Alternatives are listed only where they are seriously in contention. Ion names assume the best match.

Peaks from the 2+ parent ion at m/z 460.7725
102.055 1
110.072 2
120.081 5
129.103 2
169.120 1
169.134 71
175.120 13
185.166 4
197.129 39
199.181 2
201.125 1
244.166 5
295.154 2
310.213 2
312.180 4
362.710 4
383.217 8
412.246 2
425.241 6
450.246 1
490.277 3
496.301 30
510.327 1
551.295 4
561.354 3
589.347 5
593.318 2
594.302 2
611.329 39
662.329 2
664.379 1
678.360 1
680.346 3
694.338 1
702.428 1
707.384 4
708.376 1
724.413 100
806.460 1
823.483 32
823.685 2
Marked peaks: y1 +R (175.120); y2 +H (312.180); y3 +A (383.217); y4 +L (496.301); y5 +D (611.329); y6 +I (724.413); y6++ (362.710); y7 +V (823.483); y7++ (412.246); b2 +PV (197.129); b3 +I (310.213); b4 +D (425.241); y2-NH3 (295.154); y5-H2O (593.318); y5-NH3 (594.302); y6-NH3 (707.384); y7-NH3 (806.460); a2 (169.134); imm H (110.072)
Sequence: PVIDLAHR - 99%
Modified residues: none
Elemental formula: C41H69N13O11
Precursor error: +7.1 ppm
Matched intensity: 88%
Bonds covered: 7 of 7
Neutral mass: 919.530 Da
Cleavage: one end was not made by the enzyme
Residues whose order the peaks leave open: none

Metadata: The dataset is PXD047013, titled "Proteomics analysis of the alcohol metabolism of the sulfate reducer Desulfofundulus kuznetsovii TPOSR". Species of origin: Desulfofundulus sp. TPOSR. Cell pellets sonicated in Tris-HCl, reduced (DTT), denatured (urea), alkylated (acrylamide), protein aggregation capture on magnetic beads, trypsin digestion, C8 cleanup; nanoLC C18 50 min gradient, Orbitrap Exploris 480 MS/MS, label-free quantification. Sample conditions: strain: TPOSR (DSM 110707); genome: GCF_011393055.1; material: cells; treatment: lactate (20 mM) as electron donor; time: mid-exponential phase. enzyme=trypsin. Instrument: Orbitrap Exploris 480 (fragmentation by HCD).